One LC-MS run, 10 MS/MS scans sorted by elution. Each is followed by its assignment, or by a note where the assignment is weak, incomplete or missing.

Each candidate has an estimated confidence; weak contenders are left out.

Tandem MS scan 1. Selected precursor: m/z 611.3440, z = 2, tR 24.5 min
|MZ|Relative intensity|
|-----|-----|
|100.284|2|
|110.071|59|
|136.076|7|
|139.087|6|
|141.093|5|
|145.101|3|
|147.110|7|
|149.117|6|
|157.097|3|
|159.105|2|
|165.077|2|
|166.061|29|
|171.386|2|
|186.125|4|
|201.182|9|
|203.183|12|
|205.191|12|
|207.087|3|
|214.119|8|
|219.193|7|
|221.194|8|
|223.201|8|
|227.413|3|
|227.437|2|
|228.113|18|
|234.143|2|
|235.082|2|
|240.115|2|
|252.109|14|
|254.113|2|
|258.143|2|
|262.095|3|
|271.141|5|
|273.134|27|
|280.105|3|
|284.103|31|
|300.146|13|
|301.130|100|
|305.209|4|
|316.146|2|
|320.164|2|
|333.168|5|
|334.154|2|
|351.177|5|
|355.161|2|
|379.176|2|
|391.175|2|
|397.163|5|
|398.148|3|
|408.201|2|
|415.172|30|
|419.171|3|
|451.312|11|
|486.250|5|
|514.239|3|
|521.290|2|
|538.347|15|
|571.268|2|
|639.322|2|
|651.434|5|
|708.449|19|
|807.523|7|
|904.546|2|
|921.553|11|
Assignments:
301.13 → b2
110.07 → immonium H
415.17 → b3
273.13 → a2
708.45 → y4
538.35 → y2
252.11 → int HN
921.55 → y6
451.31 → y1
214.12 → int NV
136.08 → immonium Y
807.52 → y5
271.14 → int NVG
651.43 → y3
351.18 → int HNV
397.16 → b3-H2O
186.13 → int NV-CO
398.15 → b3-NH3
157.10 → int VG
514.24 → b4
904.55 → y6-NH3
258.14 → int GLS
408.20 → int HNVG
571.27 → b5
Proposed sequence: YHNVGLSK(itraq8)
ID confidence: confident, 99%
Could also be: none
Mods: an iTRAQ 8-plex tag on K8
Intensity explained: 59%
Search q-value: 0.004
Residues whose order the peaks leave open: Y1-H2

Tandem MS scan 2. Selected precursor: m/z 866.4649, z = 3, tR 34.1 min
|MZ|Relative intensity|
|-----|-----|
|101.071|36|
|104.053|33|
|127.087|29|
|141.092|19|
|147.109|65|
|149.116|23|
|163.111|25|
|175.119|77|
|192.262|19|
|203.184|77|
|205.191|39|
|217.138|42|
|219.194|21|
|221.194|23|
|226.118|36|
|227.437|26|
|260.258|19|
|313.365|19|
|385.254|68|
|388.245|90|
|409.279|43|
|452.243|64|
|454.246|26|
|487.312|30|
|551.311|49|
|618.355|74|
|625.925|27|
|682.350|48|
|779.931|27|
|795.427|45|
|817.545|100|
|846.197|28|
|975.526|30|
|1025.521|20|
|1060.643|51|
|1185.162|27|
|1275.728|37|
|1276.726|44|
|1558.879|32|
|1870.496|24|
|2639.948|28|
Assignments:
817.55 → y4
175.12 → y1
618.36 → b3-CH4SO
385.25 → y3
452.24 → b1
1060.64 → y7
551.31 → b2
682.35 → b3
795.43 → b4
1276.73 → y9 isotope
409.28 → y4^2+
1275.73 → y9
101.07 → immonium Q
104.05 → immonium M
487.31 → b2-CH4SO
Proposed sequence: (itraq8)-M(ox)VMIQDGPQNTGADK(itraq8)PLR via the M+2 peak
ID confidence: leaning, 75%
Could also be: (itraq8)-M(ox)VMIQDGPQ(deam)NTGADK(itraq8)PLR via the M+1 peak (doubtful, 20%)

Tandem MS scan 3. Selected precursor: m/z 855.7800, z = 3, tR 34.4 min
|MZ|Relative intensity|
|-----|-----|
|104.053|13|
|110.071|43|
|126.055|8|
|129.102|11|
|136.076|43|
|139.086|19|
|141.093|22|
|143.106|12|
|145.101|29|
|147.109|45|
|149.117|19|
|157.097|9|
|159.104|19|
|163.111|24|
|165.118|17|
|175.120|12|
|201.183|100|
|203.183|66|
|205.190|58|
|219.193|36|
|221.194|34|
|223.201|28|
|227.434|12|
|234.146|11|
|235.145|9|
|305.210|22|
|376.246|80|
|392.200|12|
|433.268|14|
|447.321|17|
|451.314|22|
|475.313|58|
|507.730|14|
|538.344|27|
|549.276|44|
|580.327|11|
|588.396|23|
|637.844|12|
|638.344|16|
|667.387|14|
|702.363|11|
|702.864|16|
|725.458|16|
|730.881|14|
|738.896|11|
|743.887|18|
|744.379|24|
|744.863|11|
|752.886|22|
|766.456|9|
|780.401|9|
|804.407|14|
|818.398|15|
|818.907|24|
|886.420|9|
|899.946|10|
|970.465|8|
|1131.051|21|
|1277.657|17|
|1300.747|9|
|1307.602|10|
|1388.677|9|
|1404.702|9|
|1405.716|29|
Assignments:
376.25 → b1
475.31 → b2
136.08 → immonium Y
110.07 → immonium H
538.34 → y2
744.38 → b10-NH3^2+
818.91 → b11^2+ isotope
588.40 → b3
752.89 → b10^2+
451.31 → y1
305.21 → intact tag
743.89 → b10-H2O^2+
447.32 → a2
638.34 → b8^2+ isotope
702.86 → b9^2+ isotope
725.46 → b4
818.40 → b11^2+
667.39 → y3
104.05 → immonium M
637.84 → b8^2+
702.36 → b9^2+
580.33 → b7^2+
899.95 → b12^2+
766.46 → y4
Proposed sequence: (itraq8)-AVIHYRDDETMYVESK(itraq8) via the M+1 peak
ID confidence: confident, 99%
Could also be: none
Mods: an iTRAQ 8-plex tag on the N-terminus and an iTRAQ 8-plex tag on K16
Intensity explained: 40%
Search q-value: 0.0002
Residues whose order the peaks leave open: Y5-D7

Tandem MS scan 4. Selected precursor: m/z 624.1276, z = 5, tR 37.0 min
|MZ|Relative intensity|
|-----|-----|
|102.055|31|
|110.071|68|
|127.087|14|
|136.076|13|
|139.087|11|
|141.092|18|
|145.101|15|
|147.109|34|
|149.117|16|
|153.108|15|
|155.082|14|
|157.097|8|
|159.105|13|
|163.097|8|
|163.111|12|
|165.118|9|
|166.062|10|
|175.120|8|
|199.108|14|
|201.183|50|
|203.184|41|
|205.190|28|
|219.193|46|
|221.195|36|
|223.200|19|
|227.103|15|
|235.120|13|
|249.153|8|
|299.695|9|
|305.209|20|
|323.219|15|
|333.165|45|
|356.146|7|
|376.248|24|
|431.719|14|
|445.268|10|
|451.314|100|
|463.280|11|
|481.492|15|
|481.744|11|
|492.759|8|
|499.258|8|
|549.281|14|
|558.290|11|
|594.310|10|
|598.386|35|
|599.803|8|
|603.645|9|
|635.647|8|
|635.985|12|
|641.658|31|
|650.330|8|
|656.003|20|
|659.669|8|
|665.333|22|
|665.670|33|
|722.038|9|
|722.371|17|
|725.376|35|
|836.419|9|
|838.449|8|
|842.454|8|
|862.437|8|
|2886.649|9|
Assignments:
451.31 → y1
110.07 → immonium H
598.39 → y2
725.38 → b4
665.67 → b13^3+ isotope
102.06 → immonium E
641.66 → b12^3+
376.25 → b1
665.33 → b13^3+
722.37 → b15^3+ isotope
431.72 → b5^2+
463.28 → b2
445.27 → b2-H2O
836.42 → b9^2+
722.04 → b15^3+
603.65 → b10^3+
299.70 → y2^2+
838.45 → y4-H2O
862.44 → b5
356.15 → int PEE
Proposed sequence: (itraq8)-ASFN(deam)HFDK(itraq8)DHGGALGPEEFK(itraq8)
ID confidence: fairly confident, 95%
Could also be: none
Mods: an iTRAQ 8-plex tag on the N-terminus, deamidation on N4, an iTRAQ 8-plex tag on K8 and an iTRAQ 8-plex tag on K20
Intensity explained: 40%
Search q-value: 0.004
Residues whose order the peaks leave open: F3-N4, F6-D9, L14-G15, P16-E18

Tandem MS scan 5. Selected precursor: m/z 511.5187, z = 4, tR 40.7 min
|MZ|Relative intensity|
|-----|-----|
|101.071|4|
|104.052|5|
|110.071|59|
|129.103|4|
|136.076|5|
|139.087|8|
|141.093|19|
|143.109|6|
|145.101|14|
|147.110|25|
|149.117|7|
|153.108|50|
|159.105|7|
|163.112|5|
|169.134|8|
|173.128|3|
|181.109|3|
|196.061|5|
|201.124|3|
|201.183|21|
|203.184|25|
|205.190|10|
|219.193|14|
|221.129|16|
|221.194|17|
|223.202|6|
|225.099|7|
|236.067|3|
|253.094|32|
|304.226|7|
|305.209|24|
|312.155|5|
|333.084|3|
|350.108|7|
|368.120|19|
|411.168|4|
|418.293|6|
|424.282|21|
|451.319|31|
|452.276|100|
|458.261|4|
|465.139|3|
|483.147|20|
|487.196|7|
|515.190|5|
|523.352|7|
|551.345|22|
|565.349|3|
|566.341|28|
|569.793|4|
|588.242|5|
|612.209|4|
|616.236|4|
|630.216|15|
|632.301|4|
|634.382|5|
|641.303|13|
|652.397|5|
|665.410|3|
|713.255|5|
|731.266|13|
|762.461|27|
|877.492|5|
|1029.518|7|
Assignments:
452.28 → b1
110.07 → immonium H
253.09 → int DH
451.32 → y1
566.34 → y2
762.46 → y4
305.21 → intact tag
551.35 → b2
424.28 → a1
483.15 → int DDHD
368.12 → int DDH
641.30 → b8^2+
225.10 → int DH-CO
1029.52 → b6
523.35 → a2
634.38 → b3-H2O
312.16 → int DPV
515.19 → int FDDH
877.49 → y5
652.40 → b3
632.30 → b8-H2O^2+
173.13 → int VT-CO
665.41 → y3
201.12 → int VT
Proposed sequence: (itraq8)-FVTFDDHDPVDK(itraq8)
ID confidence: confident, 99%
Could also be: none
Mods: an iTRAQ 8-plex tag on the N-terminus and an iTRAQ 8-plex tag on K12
Intensity explained: 54%
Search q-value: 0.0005
Residues whose order the peaks leave open: F4-D6

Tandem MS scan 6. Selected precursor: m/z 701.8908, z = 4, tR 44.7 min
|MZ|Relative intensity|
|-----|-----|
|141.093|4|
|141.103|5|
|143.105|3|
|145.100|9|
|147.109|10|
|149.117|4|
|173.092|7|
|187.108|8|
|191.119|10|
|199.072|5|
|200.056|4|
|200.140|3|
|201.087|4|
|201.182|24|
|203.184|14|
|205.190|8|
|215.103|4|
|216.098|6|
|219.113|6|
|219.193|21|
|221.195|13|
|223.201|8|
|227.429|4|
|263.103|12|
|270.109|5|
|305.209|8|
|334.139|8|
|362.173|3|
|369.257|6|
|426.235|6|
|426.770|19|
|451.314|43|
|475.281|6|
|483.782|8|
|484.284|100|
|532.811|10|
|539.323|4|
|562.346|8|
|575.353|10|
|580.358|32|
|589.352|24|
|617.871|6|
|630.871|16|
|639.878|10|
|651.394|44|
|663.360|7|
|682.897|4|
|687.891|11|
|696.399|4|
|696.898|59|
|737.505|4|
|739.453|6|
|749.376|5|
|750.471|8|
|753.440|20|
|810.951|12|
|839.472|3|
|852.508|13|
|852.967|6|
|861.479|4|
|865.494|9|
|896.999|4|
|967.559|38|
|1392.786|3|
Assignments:
484.28 → b3^2+
696.90 → b7^2+
651.39 → y3
451.31 → y1
967.56 → b3
580.36 → y2
589.35 → b5^2+
753.44 → b8^2+
426.77 → b2^2+
630.87 → b6-H2O^2+
263.10 → int FD
810.95 → b9^2+
687.89 → b7-H2O^2+
532.81 → b4^2+
191.12 → int AF-CO
639.88 → b6^2+
865.49 → y5
187.11 → int DV-CO
334.14 → int AFD
562.35 → y2-H2O
305.21 → intact tag
750.47 → y4
173.09 → int TA
369.26 → b1^2+
219.11 → int AF
426.24 → int PLTN
216.10 → int TN
475.28 → b3-H2O^2+
852.97 → b10-NH3^2+
215.10 → int DV
737.51 → b1
861.48 → b10^2+
201.09 → int AE
897.00 → b11^2+
1392.79 → b7
Proposed sequence: (itraq8)-K(itraq8)DDPLTNLN(deam)TAFDVAEK(itraq8)
ID confidence: confident, 98%
Could also be: none
Mods: an iTRAQ 8-plex tag on the N-terminus, an iTRAQ 8-plex tag on K1, deamidation on N9 and an iTRAQ 8-plex tag on K17
Intensity explained: 72%
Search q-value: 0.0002
Residues whose order the peaks leave open: none

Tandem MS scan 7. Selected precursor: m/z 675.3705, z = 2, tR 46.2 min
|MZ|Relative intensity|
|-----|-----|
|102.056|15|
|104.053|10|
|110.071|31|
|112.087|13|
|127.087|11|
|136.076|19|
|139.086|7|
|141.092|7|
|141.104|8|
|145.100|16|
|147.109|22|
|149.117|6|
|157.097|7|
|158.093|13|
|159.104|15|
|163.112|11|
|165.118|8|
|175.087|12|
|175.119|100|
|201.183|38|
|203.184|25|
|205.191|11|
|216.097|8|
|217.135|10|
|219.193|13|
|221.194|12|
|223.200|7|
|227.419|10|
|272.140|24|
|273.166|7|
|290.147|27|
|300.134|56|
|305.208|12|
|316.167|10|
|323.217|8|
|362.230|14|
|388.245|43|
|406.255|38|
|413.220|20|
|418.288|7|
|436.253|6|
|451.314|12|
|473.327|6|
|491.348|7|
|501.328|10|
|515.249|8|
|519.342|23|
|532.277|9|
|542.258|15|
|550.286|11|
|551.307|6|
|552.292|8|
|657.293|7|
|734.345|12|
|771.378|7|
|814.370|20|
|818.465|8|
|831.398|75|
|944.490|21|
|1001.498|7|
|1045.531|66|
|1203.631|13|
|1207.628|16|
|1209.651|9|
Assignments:
175.12 → y1
831.40 → y6
406.26 → b1
290.15 → y2
272.14 → y2-H2O
519.34 → b2
944.49 → y7
413.22 → int IPW(ox)
814.37 → y6-NH3
542.26 → int PW(ox)LE
102.06 → immonium E
112.09 → immonium R-NH3
158.09 → y1-NH3
734.35 → y5
501.33 → b2-H2O
532.28 → y4
515.25 → y4-NH3
818.47 → b4
491.35 → a2
Proposed sequence: (itraq8)-TIPW(ox)LEDR
ID confidence: leaning, 70%
Could also be: (itraq8)-TIP(ox)WLEDR (doubtful, 5%)

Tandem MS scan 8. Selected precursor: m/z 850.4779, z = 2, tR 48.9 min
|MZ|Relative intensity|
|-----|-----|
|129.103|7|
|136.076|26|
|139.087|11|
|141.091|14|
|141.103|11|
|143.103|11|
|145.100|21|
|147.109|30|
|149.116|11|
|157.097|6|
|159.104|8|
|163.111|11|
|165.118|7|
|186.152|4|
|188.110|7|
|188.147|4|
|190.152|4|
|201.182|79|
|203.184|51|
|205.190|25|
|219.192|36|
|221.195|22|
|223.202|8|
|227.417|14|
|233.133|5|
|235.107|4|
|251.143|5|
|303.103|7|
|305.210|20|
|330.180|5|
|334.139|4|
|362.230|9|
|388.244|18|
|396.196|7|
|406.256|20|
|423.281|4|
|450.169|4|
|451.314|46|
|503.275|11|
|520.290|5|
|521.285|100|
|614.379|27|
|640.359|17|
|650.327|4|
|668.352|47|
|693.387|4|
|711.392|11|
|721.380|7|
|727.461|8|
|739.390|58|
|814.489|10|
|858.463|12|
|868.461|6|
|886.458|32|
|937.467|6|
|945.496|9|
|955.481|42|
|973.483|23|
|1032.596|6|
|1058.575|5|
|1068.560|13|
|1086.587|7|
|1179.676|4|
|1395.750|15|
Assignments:
521.29 → b2
739.39 → b4
668.35 → b3
451.31 → y1
955.48 → b6-H2O
886.46 → b5
614.38 → y2
136.08 → immonium Y
973.48 → b6
406.26 → b1
305.21 → intact tag
640.36 → a3
1068.56 → b7-H2O
858.46 → a5
711.39 → a4
503.28 → b2-H2O
814.49 → y4
945.50 → a6
727.46 → y3
721.38 → b4-H2O
1086.59 → b7
1032.60 → y6
1058.58 → a7
235.11 → int FS
334.14 → int DFA
1179.68 → y7
Proposed sequence: (itraq8)-TDFAFSLYK(itraq8)
ID confidence: confident, 99%
Could also be: none
Mods: an iTRAQ 8-plex tag on the N-terminus and an iTRAQ 8-plex tag on K9
Intensity explained: 53%
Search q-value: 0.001
Residues whose order the peaks leave open: none

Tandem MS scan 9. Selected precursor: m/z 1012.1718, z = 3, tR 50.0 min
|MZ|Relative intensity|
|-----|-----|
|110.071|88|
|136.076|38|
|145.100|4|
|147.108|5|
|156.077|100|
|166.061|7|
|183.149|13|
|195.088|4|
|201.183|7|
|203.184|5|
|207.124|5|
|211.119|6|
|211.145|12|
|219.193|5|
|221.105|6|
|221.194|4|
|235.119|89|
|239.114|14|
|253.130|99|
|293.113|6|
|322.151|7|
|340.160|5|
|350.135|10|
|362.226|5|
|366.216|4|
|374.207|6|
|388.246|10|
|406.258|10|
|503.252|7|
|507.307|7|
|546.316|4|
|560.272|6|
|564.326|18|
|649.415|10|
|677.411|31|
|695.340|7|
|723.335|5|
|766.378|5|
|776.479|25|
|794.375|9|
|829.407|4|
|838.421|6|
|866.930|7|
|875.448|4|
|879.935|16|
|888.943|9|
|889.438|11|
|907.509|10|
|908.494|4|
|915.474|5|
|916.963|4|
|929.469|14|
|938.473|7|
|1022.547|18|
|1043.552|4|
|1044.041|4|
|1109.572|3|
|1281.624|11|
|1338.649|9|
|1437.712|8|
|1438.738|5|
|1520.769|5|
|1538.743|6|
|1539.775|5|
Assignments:
156.08 → y1
253.13 → y2
235.12 → y2-H2O
110.07 → immonium H
136.08 → immonium Y
677.41 → b4
776.48 → b5
564.33 → b3
1022.55 → b7
879.94 → b15-H2O^2+
929.47 → b16-H2O^2+
239.11 → int TH
183.15 → int PI-CO
211.15 → int PI
1281.62 → b10
889.44 → b15^2+ isotope
649.42 → a4
907.51 → b6
406.26 → b1
350.14 → int YEG
888.94 → b15^2+
1338.65 → b11
1437.71 → b12
503.25 → int PIYE
322.15 → int THT-H2O
507.31 → b2
938.47 → b16^2+
560.27 → int PIYEG
211.12 → int TH-CO
374.21 → int PIY
221.11 → int TH-H2O
293.11 → int YE
1538.74 → b13
838.42 → b14^2+
723.34 → int PIYEGY
1520.77 → b13-H2O
340.16 → int THT
829.41 → b14-H2O^2+
366.22 → y3
1043.55 → b18^2+
546.32 → b3-H2O
1109.57 → b8
Proposed sequence: (itraq8)-TTGIVMDSGDGVTHTVPIYEGYALPH
ID confidence: confident, 99%
Could also be: none
Mods: an iTRAQ 8-plex tag on the N-terminus
Intensity explained: 86%
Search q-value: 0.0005
Residues whose order the peaks leave open: G9-D10, P17-I18, Y19-A23

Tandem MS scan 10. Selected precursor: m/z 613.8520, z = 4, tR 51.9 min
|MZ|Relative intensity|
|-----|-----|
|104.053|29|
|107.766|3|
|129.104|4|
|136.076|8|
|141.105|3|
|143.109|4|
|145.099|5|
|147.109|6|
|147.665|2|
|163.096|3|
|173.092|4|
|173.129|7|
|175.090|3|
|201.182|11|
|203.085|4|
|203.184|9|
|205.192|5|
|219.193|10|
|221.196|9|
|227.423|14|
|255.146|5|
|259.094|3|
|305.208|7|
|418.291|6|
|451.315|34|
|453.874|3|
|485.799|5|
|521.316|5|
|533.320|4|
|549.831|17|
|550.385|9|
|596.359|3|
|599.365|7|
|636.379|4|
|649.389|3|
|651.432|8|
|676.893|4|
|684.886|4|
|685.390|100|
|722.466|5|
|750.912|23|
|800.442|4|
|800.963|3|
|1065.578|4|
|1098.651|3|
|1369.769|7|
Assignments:
685.39 → b11^2+
451.32 → y1
104.05 → immonium M
750.91 → b12^2+
549.83 → b8^2+
550.39 → y2
651.43 → y3
1369.77 → b11
305.21 → intact tag
599.37 → b9^2+
418.29 → b1
521.32 → b7^2+
485.80 → b6^2+
722.47 → y4
800.44 → b13^2+
533.32 → b2
203.09 → int MA
173.09 → int AT
175.09 → int MA-CO
1098.65 → b8
Proposed sequence: (itraq8)-LN(deam)RLPAAGVGDMVMATVK(itraq8)
ID confidence: confident, 98%
Could also be: none
Mods: an iTRAQ 8-plex tag on the N-terminus, deamidation on N2 and an iTRAQ 8-plex tag on K18
Intensity explained: 67%
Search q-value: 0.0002
Residues whose order the peaks leave open: R3-A6, G10-D11

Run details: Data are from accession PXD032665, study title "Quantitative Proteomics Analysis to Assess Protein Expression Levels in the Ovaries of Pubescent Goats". Material from Capra hircus was analysed. Experimental condition: strain: Anhui white goat; material: ovary; itraq mix: prepubertal and pubertal ovaries. Cleavage enzyme: trypsin. Analysis was carried out on Q Exactive HF.